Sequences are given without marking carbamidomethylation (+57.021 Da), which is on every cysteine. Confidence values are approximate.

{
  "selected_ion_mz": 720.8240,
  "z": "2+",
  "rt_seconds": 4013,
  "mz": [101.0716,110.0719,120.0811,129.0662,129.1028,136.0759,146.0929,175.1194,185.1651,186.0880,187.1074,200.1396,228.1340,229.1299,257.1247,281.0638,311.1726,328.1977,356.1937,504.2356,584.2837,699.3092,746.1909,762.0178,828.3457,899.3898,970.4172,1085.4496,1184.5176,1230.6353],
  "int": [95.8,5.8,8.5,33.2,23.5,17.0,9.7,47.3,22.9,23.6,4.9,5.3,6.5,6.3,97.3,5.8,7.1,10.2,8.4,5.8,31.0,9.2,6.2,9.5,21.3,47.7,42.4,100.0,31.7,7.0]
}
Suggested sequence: AGQVDAAEDFFDR, 99%
Modified residues: none
Calculated mass: 1439.6317 Da
Precursor mass error: +1.2 ppm
Intensity explained: 83%
Bonds covered: 9 of 12
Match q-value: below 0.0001
Protein: Dihydrodipicolinate synthetase (Pden_3424, A1B7K1)
Protein positions: 235-247
Organism: Paracoccus denitrificans
Observed mass: 1439.633 Da
Stretches of unproven order: A1-G2, F10-D12
Ions assigned: y(9) 1085.4496; b(3) 257.1247; a(2) 101.0716; y(7) 899.3898; y(1) 175.1194; y(8) 970.4172; b(2) 129.0662; y(10) 1184.5176; y(4) 584.2837; int GQ 186.0880; y(6) 828.3457; a(4) 328.1977; y(5) 699.3092; F immonium 120.0811; b(4) 356.1937; int QV 228.1340; a(3) 229.1299; int QV-CO 200.1396

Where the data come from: Sampled organism(s): Paracoccus denitrificans PD1222. Experimental condition: strain: PD1222; material: cells; time: mid-exponential phase; extract: SDS lysate, tryptic peptides (SP3). Protease for the digest: trypsin. Instrument of acquisition: Q Exactive.